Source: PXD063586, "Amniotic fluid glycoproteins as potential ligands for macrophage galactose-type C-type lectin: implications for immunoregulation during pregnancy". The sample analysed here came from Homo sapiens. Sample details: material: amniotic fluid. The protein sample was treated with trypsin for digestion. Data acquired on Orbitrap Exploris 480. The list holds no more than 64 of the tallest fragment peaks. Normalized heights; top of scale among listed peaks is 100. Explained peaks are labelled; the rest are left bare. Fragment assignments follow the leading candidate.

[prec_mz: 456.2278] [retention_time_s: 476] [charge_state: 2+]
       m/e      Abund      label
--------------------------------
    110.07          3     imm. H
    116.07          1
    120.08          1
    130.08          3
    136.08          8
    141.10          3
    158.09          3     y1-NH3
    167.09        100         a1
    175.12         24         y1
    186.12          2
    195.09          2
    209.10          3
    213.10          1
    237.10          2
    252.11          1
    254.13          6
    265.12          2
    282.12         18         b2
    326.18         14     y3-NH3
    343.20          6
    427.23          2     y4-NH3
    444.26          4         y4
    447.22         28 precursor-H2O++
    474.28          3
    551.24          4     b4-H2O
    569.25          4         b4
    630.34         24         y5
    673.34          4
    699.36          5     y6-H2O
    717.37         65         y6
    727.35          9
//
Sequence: H(+57.02)SWTPAR (fair, 65%) / (+57.02)-HSWTPAR (speculative, 25%)
Localization is not certain.
Observed mass: 910.441 Da